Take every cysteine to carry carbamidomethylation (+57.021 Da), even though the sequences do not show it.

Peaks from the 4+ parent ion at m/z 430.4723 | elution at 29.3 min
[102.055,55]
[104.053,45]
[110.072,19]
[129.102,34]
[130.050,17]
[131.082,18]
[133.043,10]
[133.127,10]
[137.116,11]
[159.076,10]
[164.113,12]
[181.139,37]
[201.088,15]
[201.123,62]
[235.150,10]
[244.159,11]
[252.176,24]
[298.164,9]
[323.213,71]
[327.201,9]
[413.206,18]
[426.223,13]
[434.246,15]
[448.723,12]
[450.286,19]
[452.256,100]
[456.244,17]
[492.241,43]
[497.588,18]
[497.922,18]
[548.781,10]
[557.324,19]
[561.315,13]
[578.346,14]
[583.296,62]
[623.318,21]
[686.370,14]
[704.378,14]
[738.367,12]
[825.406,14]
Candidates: {"DLKEHLSASCQFRK": 0.99}
Mods: only the fixed ones
Formula: C73H119N23O23S
Precursor mass error: +1.8 ppm
Cleavages seen: 8 of 13
From protein: TNF receptor-associated factor 5 (TRAF5, O00463)
Position in protein: 152-165
Assignments:
201.12,a2
102.06,E immonium
492.24,y8++
129.10,y1-H2O
623.32,b5
450.29,y3
110.07,H immonium
497.92,y12+++ isotope
413.21,y6++
497.59,y12+++
825.41,y6
578.35,y4
426.22,precursor-NH3++++
561.32,y4-NH3
448.72,y7++
738.37,y5
133.04,C(cam) immonium
548.78,y9++

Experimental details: The specimen is from Homo sapiens. Experimental condition: extract: whole proteome; method: triplex SILAC (light/medium/heavy), basic reversed-phase fractionation, Q Exactive; silac mix: light lenalidomide 1 uM, medium lenalidomide 10 uM, heavy DMSO; fraction: 05. The protease here was trypsin. Dissociation method: HCD.